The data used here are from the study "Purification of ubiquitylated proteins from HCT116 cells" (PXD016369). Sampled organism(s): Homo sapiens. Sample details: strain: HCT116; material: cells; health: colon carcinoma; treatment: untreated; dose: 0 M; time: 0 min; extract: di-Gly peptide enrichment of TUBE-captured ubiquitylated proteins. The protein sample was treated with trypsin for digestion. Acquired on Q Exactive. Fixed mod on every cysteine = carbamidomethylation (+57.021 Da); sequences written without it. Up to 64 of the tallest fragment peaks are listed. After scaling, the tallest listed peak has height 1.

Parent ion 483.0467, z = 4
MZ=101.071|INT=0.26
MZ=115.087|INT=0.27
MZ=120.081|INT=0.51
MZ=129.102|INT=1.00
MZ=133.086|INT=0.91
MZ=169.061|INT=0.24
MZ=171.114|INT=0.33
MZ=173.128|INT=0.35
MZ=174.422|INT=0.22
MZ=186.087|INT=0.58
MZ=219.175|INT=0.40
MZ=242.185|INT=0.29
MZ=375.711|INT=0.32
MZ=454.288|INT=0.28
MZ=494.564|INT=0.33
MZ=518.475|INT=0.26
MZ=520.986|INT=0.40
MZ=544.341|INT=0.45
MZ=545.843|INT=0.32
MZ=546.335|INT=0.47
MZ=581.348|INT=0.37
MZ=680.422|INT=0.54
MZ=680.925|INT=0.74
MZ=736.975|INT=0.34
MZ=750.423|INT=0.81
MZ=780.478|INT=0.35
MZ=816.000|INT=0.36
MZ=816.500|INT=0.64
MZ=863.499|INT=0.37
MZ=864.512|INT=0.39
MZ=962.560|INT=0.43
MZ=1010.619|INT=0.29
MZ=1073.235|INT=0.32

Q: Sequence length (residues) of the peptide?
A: Residues: 19.

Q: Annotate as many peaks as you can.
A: 750.423 [y7]; 375.711 [y7^2+]; 863.499 [y8 +I]; 962.560 [y9 +V]; 545.843 [y10^2+ +K]; 680.422 [y13^2+ +GVI]; 736.975 [y14^2+ +L]; 780.478 [y15^2+ +S]; 816.000 [y16^2+ +A]; 544.341 [y16^3+]; 171.114 [b2 +LG]; 101.071 [immonium Q]; 120.081 [immonium F]; 680.925 [y13^2+ isotope]; 816.500 [y16^2+ isotope]

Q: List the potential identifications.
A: LGQASLGVIKVISGFVKGR, confident, 99%

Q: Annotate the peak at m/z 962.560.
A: What appears at m/z 962.560 is y9, namely the last 9 residues (VISGFVKGR), charge 1+.

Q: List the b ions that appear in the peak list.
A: b2.

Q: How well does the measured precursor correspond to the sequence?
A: Error in ppm: +0.3 (calculated m/z 483.0466).